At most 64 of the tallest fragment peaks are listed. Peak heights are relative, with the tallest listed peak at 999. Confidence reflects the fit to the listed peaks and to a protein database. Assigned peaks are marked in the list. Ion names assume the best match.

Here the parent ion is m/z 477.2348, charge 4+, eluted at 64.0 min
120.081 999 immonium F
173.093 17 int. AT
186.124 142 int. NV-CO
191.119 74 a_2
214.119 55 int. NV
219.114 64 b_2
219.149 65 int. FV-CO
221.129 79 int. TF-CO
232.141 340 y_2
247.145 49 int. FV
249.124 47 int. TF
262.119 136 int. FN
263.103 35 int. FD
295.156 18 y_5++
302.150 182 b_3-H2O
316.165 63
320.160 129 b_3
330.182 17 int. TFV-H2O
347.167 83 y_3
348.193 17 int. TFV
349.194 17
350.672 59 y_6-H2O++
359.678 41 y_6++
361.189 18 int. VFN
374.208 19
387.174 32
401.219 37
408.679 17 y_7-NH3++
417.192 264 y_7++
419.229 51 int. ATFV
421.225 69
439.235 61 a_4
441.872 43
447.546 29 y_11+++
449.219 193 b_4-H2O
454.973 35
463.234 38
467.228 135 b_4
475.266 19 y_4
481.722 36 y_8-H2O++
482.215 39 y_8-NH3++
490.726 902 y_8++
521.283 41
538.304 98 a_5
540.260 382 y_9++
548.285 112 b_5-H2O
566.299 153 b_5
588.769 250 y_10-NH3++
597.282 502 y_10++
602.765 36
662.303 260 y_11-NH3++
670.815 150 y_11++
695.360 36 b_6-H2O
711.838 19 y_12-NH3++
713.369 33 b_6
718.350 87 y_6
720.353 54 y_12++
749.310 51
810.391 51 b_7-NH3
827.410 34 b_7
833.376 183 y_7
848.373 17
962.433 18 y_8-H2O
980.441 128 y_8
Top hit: FATFVFNVFDENKDGR 0.99
Mods: none
Chemical formula: C88H124N22O26
Calculated monoisotopic mass: 1904.9057 Da
Precursor mass error: +2.3 ppm
Explained intensity: 93%
Bond coverage: 13 of 15
Order not shown by the fragments: F1-A2, G15-R16

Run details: Material from Homo sapiens was analysed. The protease here was trypsin. Peptides were fragmented with HCD.